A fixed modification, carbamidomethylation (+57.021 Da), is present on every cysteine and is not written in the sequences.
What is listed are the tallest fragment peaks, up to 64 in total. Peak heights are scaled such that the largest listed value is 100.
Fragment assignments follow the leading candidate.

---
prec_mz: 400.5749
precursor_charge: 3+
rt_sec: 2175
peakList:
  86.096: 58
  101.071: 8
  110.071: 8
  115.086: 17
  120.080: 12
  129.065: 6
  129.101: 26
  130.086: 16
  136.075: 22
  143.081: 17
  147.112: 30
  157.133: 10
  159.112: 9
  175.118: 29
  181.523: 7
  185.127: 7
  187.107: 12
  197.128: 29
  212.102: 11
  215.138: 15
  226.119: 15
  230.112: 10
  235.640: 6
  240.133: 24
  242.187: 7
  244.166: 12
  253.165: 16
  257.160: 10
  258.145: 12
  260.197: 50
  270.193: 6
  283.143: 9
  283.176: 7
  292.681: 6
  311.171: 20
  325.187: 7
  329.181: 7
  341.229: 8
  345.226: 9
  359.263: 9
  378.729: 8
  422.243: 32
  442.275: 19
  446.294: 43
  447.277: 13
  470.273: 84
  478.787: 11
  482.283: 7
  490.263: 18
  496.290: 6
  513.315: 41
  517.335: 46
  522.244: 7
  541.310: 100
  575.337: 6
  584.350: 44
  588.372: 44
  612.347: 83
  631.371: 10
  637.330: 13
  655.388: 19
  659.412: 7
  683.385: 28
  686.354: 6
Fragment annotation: y1 at 147.11, y2 at 260.20, y3 at 359.26, y4 at 446.29, y5 at 517.34, y6 at 588.37, y7 at 659.41, b2 at 270.19, b3 at 341.23, b4 at 470.27, b4 2+ at 235.64, b5 at 541.31, b6 at 612.35, b7 at 683.39, y1-H2O at 129.10, y1-NH3 at 130.09, y2-H2O at 242.19, y4-NH3 2+ at 215.14, b2-NH3 at 253.17, a4 at 442.28, a5 at 513.32, a6 at 584.35, a7 at 655.39, internal AA-CO at 115.09, internal AA at 143.08, internal SV-CO at 159.11, internal SV at 187.11, internal AAS-H2O at 212.10, internal AAS at 230.11, internal ASV-H2O at 240.13, internal ASV at 258.15, internal AASV at 329.18, imm. L/I at 86.10
What it could be:
1. LRAEAAAASVLK (confident, 99%)
Chemical formula: C52H94N16O16
Calculated mass: 1198.7034 Da
Matched intensity: 71%
Backbone bonds with an ion: 10 of 11
Source protein: SPFH domain / Band 7 family protein (TGME49_222210, S8GU03)
Organism: Toxoplasma gondii
Observed mass: 1198.703 Da

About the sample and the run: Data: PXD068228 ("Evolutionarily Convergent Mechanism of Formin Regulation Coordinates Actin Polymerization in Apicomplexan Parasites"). Organism: Toxoplasma gondii ME49. Sample conditions: strain: ME49; extract: in-gel tryptic digest. Digestion: trypsin. Instrument for these spectra: Orbitrap Eclipse.